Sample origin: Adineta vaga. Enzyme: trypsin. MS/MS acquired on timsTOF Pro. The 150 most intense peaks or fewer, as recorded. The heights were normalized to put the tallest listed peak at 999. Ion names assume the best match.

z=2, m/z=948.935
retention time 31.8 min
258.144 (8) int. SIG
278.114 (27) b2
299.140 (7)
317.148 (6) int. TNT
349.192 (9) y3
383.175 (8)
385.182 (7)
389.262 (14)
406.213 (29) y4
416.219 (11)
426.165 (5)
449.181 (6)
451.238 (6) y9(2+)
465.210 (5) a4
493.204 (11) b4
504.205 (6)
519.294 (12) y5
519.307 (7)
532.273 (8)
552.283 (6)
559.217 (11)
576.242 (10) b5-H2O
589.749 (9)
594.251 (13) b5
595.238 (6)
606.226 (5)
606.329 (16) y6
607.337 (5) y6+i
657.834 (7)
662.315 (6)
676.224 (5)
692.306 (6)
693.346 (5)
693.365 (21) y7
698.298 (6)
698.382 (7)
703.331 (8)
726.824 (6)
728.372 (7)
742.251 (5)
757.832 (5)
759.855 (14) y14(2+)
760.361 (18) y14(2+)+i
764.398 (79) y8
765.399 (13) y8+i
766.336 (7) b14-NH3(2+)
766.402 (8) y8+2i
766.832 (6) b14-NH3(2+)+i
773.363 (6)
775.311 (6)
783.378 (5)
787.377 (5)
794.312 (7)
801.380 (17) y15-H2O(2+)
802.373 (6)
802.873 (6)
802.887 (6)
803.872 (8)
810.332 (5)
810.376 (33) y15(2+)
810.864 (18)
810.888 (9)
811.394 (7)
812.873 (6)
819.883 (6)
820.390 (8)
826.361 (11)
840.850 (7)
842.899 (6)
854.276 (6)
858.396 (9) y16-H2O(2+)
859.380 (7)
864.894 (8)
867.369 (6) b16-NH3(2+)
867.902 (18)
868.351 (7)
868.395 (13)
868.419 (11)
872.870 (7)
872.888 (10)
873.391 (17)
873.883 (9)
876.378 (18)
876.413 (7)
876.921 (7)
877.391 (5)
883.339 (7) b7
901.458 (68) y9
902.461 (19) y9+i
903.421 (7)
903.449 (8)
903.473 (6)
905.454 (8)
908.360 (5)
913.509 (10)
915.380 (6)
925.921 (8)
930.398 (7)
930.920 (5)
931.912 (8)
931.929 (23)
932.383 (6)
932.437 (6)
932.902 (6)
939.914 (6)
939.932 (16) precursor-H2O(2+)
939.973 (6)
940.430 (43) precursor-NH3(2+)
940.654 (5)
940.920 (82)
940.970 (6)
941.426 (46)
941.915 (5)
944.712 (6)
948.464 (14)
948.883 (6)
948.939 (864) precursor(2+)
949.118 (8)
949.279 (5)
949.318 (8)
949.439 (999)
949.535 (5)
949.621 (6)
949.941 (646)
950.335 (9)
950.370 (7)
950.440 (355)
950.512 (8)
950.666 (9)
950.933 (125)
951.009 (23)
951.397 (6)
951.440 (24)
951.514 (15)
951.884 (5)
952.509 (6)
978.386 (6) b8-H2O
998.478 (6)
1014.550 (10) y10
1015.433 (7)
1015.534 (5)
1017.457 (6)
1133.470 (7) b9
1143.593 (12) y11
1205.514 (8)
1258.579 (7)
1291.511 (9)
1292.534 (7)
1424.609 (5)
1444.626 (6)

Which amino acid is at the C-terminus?
Lysine [K].

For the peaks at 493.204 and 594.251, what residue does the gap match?
The difference is 101.047, which corresponds to threonine (T), residue mass 101.048.

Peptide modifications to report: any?
Affirmative: carbamidomethylation on C6.

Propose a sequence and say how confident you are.
YNTNTC[Carbamidomethyl]ELHASSIGMAK
Confidence: 99%
Runners-up: none found

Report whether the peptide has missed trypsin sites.
No, none.